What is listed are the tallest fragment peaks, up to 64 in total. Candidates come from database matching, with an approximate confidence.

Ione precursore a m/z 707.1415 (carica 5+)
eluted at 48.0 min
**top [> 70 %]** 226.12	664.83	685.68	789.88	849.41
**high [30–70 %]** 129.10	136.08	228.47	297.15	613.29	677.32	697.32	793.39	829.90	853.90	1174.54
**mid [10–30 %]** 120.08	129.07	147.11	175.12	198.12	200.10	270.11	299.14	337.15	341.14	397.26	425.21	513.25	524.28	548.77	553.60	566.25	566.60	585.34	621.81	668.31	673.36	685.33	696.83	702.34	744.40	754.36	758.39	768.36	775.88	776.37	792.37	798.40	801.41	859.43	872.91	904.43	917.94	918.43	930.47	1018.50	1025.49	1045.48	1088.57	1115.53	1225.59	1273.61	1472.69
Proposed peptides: {"LRTVDTDSHAEQGPAQQPQAQVEDADAFEHIK": "99%"}
Mods: none | Formula: C149H231N45O55 | Calculated monoisotopic mass: 3530.6662 Da | Backbone bonds with an ion: 20 of 31 | Neutral mass: 3530.671 Da | Order not fixed by the main ion series: L1-D5, T6-D7, S8-H9, G13-P14, P18-Q19, A20-Q21, F28-E29, H30-I31
Assignments: [(120.08, "imm. F"), (129.10, "y1-H2O"), (147.11, "y1"), (198.12, "int QP-CO"), (200.10, "int AQ"), (226.12, "int QP"), (297.15, "int PAQ"), (397.26, "y3"), (425.21, "y11+++"), (513.25, "b9++"), (524.28, "int PQAQV"), (548.77, "b10++"), (566.60, "y15+++"), (585.34, "b5"), (613.29, "b11++"), (668.31, "b12-H2O++"), (673.36, "y5"), (677.32, "b12++"), (696.83, "b13-H2O++"), (697.32, "b13-NH3++"), (744.40, "y6"), (754.36, "b14++"), (789.88, "b15++"), (792.37, "y14-NH3++"), (801.41, "b7"), (849.41, "y15++"), (853.90, "b16++"), (859.43, "y7"), (904.43, "y16-H2O++"), (917.94, "b17++"), (930.47, "y8"), (1025.49, "b9"), (1045.48, "y9"), (1174.54, "y10"), (1225.59, "b11"), (1273.61, "y11"), (1472.69, "y13")]

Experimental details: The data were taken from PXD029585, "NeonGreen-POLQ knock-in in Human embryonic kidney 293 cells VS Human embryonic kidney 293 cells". The origin of the sample is Homo sapiens. The sample: strain: HEK-293T; material: nuclear extract; extract: mNeonGreen-Trap immunoprecipitation. enzyme=trypsin. Instrument: Orbitrap Exploris 480 (fragmentation by HCD).